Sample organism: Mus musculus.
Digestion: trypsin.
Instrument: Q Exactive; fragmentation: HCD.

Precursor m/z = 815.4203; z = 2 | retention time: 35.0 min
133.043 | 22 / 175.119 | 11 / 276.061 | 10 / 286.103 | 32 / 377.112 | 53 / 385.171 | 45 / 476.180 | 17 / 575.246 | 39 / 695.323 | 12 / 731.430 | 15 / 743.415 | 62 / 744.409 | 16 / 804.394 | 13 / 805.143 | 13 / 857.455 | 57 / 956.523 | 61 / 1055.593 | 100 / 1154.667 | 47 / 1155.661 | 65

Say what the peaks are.
y1 +R = 175.119 | y5 = 743.415 | y6 +N = 857.455 | y7 +V = 956.523 | y8 +V = 1055.593 | y9 +V = 1154.667 | b3 +TDC[+57.0215] = 377.112 | b4 +V = 476.180 | b5 +V = 575.246 | imm(C(cam)) = 133.043 | y9 13C = 1155.661

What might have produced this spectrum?
TDC[+57.0215]VVVVNPQTK[+114.0429]R (almost certain)

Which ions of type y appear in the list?
y1, y5, y6, y7, y8 and y9.

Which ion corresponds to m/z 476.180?
m/z 476.180 represents b4, namely the first 4 residues (TDCV), charge 1+.

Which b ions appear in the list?
b3, b4 and b5.